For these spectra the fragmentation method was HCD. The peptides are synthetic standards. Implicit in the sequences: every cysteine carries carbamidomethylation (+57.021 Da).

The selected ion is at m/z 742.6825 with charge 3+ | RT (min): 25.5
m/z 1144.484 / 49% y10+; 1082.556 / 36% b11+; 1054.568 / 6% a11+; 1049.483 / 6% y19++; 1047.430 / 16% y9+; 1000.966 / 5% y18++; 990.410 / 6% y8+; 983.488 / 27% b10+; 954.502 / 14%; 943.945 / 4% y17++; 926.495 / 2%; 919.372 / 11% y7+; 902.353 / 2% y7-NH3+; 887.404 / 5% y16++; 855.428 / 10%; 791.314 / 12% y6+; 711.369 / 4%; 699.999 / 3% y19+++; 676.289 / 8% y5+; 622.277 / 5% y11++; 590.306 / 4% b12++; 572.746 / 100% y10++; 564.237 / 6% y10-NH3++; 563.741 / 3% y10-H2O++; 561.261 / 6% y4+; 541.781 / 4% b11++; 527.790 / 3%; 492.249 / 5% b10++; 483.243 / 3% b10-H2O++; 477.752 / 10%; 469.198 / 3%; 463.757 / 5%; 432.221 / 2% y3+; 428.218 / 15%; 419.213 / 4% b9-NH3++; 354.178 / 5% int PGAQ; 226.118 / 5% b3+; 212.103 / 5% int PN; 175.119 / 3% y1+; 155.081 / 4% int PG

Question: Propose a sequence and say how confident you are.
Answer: {"GAPNISRASEVPGAQDDEQER": "99%"}